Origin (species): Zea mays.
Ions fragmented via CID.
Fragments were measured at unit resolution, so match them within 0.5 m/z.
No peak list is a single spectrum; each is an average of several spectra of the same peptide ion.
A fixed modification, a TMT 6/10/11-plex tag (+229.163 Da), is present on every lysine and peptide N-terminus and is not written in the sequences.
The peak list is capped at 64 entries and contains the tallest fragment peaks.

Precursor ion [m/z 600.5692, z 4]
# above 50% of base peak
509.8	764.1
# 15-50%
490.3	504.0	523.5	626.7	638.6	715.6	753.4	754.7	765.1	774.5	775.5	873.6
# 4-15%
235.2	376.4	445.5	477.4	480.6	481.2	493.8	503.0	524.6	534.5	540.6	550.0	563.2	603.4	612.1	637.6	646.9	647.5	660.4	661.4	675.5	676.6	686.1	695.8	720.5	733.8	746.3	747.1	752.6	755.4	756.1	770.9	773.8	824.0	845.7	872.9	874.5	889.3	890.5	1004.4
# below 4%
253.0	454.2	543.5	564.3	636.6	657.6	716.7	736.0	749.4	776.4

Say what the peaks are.
y_1 at 376.4, y_2 at 523.5, y_4 at 753.4, y_5 at 890.5, y_8²⁺ at 646.9, y_9²⁺ at 715.6, y_9³⁺ at 477.4, y_10²⁺ at 764.1, y_10³⁺ at 509.8, b_2 at 490.3, b_3 at 603.4, b_4 at 660.4, b_5 at 774.5, b_6 at 873.6, b_9²⁺ at 612.1, b_12²⁺ at 824.0, b_14³⁺ at 626.7, y_2 iso1 at 524.6, b_4 iso1 at 661.4, b_5 iso1 at 775.5, b_6 iso1 at 874.5

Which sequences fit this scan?
- LFIGNVPHDWTHDDFK	0.99

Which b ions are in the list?
b2, b3, b4, b5, b6, b9, b12 and b14.